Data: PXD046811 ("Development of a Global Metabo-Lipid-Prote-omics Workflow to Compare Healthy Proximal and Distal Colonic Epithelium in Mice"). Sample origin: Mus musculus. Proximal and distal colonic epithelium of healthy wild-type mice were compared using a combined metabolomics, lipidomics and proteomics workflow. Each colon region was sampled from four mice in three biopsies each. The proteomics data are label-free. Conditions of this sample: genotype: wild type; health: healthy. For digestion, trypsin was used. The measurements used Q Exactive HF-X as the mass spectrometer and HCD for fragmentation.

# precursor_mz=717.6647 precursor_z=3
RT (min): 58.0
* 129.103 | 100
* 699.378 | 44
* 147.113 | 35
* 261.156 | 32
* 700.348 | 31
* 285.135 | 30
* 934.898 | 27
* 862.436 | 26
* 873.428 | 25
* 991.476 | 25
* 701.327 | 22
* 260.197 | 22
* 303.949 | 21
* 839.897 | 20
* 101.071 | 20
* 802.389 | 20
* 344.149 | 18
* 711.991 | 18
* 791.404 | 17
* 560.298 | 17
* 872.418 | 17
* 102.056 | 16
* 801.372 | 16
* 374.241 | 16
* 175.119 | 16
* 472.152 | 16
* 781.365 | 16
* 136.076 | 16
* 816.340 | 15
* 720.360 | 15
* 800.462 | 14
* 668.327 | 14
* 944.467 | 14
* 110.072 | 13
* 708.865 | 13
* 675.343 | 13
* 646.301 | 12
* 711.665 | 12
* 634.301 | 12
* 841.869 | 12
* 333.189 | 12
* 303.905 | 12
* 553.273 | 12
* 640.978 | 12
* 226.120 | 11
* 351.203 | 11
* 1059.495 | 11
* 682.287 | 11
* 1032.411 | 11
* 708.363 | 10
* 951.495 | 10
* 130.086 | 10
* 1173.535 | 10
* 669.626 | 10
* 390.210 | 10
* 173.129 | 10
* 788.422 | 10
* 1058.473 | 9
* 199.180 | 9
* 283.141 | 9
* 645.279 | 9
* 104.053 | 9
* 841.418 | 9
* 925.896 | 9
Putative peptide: DDNKDIDSEKEAAMEAEIK, probability 0.99
Mods: none; Elemental formula: C87H143N23O38S; Calculated monoisotopic mass: 2149.9685 Da; Explained intensity: 35%; Order taken from the database: N3-K4, D5-D7, S8-E9, M14-E17
Peak assignments: Imm-E at 102.056, Imm-M at 104.053, y1-H2O+ at 129.103, y1-NH3+ at 130.086, y1+ at 147.113, y2+ at 260.197, y17+++ at 640.978, b11++ at 645.279, y12++ at 668.327, p-H2O+++ at 711.665, p-NH3+++ at 711.991, y6+ at 720.360, y7+ at 791.404, b7+ at 816.340, y15++ at 839.897, y8+ at 862.436, y9+ at 991.476, b9+ at 1032.411